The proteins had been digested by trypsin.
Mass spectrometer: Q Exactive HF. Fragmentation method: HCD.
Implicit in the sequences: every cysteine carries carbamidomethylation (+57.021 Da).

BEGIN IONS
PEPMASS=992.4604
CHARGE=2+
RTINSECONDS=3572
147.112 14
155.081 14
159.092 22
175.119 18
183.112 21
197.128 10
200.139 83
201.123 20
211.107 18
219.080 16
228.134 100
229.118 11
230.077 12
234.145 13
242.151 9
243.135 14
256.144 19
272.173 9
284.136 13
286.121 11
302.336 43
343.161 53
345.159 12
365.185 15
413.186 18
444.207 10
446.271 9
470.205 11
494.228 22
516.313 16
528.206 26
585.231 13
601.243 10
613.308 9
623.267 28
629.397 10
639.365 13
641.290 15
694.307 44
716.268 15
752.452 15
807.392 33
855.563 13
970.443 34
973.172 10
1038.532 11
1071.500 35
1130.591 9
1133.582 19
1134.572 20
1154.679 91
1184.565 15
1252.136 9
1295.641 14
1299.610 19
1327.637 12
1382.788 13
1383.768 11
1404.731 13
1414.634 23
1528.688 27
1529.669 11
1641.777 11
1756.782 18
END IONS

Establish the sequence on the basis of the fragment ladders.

The precursor appears at m/z 992.4604 with charge 2+; its neutral mass is 1982.906 Da.

Reading the y ions from the C-terminus, with water plus a proton (19.018) as the start:
y1 147.112: +128.094 = K
y2 234.145: +87.033 = S
y3 365.185: +131.040 = M
y4 494.228: +129.043 = E
y5 623.267: +129.039 = E
y6 694.307: +71.040 = A
y7 807.392: +113.085 = L/I
y8 970.443: +163.051 = Y
y9 1071.500: +101.057 = T
y11 1299.610: +228.110 = perhaps D + L/I, or E + V, or M + P (order unknown)
y12 1414.634: +115.024 = D
y13 1528.688: +114.054 = N
y14 1641.777: +113.089 = L/I
Step from the final y ion to the whole peptide (MH+): 342.14 = an open gap

Starting from a proton (1.007), the b series reads from the N-terminus:
b2 228.134: +227.127 = perhaps A + R, or L/I + N, or Q + V (order unknown)
b3 343.161: +115.027 = D

Sequence with mass gaps: {227.127}DLND{228.110}TYLAEEMSK. L = Leu or Ile.

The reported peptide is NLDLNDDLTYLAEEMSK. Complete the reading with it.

227.127: NL, 227.127 by calculation
228.110: DL, 228.111 by calculation
The peptide's calculated mass is 1982.914 Da.

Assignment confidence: confident, 99%
Identified fragments:
147.112 → y1
200.139 → a2
201.123 → int(LD-CO)
211.107 → b2-NH3
219.080 → int(MS)
228.134 → b2
229.118 → int(LD)
230.077 → int(ND)
234.145 → y2
343.161 → b3
365.185 → y3
494.228 → y4
623.267 → y5
694.307 → y6
807.392 → y7
970.443 → y8
1071.500 → y9
1299.610 → y11
1414.634 → y12
1528.688 → y13
1641.777 → y14
1756.782 → y15